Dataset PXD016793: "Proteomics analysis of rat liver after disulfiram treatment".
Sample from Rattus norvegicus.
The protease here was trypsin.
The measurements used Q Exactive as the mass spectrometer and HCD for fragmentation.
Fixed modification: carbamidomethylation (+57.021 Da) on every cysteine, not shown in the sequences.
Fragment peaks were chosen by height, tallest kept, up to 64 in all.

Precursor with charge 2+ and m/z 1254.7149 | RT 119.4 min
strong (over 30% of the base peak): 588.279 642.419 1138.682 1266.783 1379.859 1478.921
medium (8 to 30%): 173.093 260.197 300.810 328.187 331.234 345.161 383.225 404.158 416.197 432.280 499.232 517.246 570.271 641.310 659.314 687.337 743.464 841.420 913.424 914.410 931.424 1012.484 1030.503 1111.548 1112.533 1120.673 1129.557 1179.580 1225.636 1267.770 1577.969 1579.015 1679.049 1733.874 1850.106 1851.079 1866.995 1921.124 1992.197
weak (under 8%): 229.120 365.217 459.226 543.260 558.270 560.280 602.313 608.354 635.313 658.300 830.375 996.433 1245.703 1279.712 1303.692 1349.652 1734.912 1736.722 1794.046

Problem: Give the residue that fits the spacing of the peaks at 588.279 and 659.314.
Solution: The gap comes to 71.035. The residue that fits is alanine (A), residue mass 71.037.

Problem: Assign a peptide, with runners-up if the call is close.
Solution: TAACLAAGNTVVIKPAQVTPLTALK (prob. 0.99)

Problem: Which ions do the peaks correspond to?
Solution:
mz,ion
173.093,b2
260.197,y2
331.234,y3
345.161,internal-ACL
383.225,internal-PLTA
404.158,b4
416.197,internal-AACL
432.280,y4
499.232,b5-18
517.246,b5
560.280,a6
570.271,b6-18
588.279,b6
641.310,b7-18
642.419,y6
659.314,b7
743.464,y7
830.375,b9
913.424,b10-18
914.410,b10-17
931.424,b10
1012.484,b11-18
1030.503,b11
1111.548,b12-18
1112.533,b12-17
1120.673,y11-18
1129.557,b12
1138.682,y11
1225.636,b13-17
1245.703,prec-18(2+)
1266.783,y12
1379.859,y13
1478.921,y14
1577.969,y15
1679.049,y16
1850.106,y18
1866.995,b19
1921.124,y19
1992.197,y20

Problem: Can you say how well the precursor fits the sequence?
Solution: Theoretical m/z = 1254.7145, thus error = +0.3 ppm.

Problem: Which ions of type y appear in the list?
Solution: y2, y3, y4, y6, y7, y11, y12, y13, y14, y15, y16, y18, y19 and y20.